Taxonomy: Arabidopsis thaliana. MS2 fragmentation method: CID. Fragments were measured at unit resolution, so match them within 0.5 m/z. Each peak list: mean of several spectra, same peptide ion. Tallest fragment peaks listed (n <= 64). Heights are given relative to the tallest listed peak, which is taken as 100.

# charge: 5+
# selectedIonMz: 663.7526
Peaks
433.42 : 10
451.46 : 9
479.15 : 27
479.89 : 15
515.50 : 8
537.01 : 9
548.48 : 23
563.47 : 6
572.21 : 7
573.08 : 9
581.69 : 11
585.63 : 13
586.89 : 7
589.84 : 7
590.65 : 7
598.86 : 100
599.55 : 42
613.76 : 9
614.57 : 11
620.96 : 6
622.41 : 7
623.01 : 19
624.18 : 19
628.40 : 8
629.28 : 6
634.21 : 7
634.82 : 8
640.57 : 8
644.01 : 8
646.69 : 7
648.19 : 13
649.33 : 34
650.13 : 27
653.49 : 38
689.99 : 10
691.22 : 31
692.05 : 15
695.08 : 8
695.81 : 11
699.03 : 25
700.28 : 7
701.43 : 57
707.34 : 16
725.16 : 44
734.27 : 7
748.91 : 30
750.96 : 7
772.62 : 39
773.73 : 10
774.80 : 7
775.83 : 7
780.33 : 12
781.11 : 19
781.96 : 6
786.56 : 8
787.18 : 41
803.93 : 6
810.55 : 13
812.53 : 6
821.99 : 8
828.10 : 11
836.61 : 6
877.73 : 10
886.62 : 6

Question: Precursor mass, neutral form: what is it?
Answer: 3313.727 Da, found by subtracting 1.00728 from the m/z and multiplying the difference by 5.

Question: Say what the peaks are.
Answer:
  451.46 y1 +K[iTRAQ8plex]
  598.86 y5^2+
  772.62 y8^2+ +M[Oxidation]VT
  691.22 y13^3+
  725.16 y14^3+ +T
  787.18 y16^3+ +DA
  810.55 b4
  886.62 b13^2+

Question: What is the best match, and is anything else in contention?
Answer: [iTRAQ8plex]-FEDNFDATSNLNVM[Oxidation]VTPTDK[iTRAQ8plex]K[iTRAQ8plex] (confidence 99%)

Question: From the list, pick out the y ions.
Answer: y1, y5, y8, y13, y14 and y16.

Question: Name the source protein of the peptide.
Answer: Oxygen-evolving enhancer protein 2-1, chloroplastic (PSBP1, Q42029), residues 126 to 146.

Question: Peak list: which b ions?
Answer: b4 and b13.